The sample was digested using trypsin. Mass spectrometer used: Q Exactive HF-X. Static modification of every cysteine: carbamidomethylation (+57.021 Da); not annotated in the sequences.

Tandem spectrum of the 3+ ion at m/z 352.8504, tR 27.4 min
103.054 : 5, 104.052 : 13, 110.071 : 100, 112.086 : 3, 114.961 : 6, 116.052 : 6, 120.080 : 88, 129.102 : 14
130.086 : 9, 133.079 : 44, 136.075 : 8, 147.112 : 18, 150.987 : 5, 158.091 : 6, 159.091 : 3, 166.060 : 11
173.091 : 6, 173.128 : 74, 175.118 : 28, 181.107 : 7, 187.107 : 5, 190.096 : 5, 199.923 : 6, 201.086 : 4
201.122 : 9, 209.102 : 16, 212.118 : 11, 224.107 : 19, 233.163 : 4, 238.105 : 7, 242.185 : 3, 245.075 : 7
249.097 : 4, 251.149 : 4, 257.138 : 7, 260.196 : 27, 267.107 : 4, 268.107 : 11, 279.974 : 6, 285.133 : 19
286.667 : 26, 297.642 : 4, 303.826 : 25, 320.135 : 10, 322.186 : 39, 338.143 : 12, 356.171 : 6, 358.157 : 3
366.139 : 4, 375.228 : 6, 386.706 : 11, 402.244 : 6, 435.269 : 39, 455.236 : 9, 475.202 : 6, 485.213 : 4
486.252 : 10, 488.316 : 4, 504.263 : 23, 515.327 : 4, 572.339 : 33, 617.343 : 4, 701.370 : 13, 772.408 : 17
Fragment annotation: 175.12 = y1 +R | 322.19 = y2 +F | 435.27 = y3 +L | 286.67 = y4(2+) +H | 701.37 = y5 +E | 772.41 = y6 +A | 386.71 = y6(2+) | 455.24 = y7(2+) +H | 303.83 = y7(3+) | 285.13 = b2 +FH | 356.17 = b3 +A | 485.21 = b4 +E | 158.09 = y1-NH3 | 257.14 = a2 | 173.09 = internal AE-CO | 181.11 = internal HA-CO | 201.09 = internal AE | 209.10 = internal HA | 249.10 = internal EH-H2O | 251.15 = internal HL | 267.11 = internal EH | 320.14 = internal HAE-H2O | 338.14 = internal HAE | 475.20 = internal HAEH | 110.07 = imm H | 112.09 = imm R-NH3 | 120.08 = imm F
Match: FHAEHLFR (99%)
Modifications: none
Monoisotopic mass: 1055.5301 Da
Precursor error: -0.7 ppm
Bond coverage: 7 of 7
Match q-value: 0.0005
Residues whose order the peaks leave open: none